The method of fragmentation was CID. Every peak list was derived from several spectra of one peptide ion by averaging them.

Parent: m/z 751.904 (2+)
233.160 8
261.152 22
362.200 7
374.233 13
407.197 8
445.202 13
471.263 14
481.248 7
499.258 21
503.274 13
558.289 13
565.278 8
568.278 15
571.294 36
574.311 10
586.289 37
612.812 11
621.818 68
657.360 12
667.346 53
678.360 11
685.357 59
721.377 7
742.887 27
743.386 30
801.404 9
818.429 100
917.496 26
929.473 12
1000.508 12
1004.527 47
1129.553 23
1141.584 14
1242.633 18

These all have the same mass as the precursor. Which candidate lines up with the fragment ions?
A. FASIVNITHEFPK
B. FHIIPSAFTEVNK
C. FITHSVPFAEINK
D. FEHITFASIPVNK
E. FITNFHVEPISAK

Answer C: FITHSVPFAEINK. Count of matched b and y ions: 2 for A, 4 for B, 20 for C, 4 for D and 7 for E.

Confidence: confident
Peak labels: 374.23 is y3 | 503.27 is y4 | 574.31 is y5 | 721.38 is y6 | 818.43 is y7 | 917.50 is y8 | 1004.53 is y9 | 1141.58 is y10 | 571.29 is y10²⁺ | 678.36 is y12²⁺ | 362.20 is b3 | 499.26 is b4 | 586.29 is b5 | 685.36 is b6 | 929.47 is b8 | 1000.51 is b9 | 1129.55 is b10 | 565.28 is b10²⁺ | 1242.63 is b11 | 621.82 is b11²⁺ | 801.40 is y7-NH3 | 481.25 is b4-H2O | 568.28 is b5-H2O | 667.35 is b6-H2O | 612.81 is b11-H2O²⁺ | 233.16 is a2 | 471.26 is a4 | 558.29 is a5 | 657.36 is a6 | 742.89 is prec-H2O²⁺ | 743.39 is prec-NH3²⁺ | 445.20 is internal-PFAE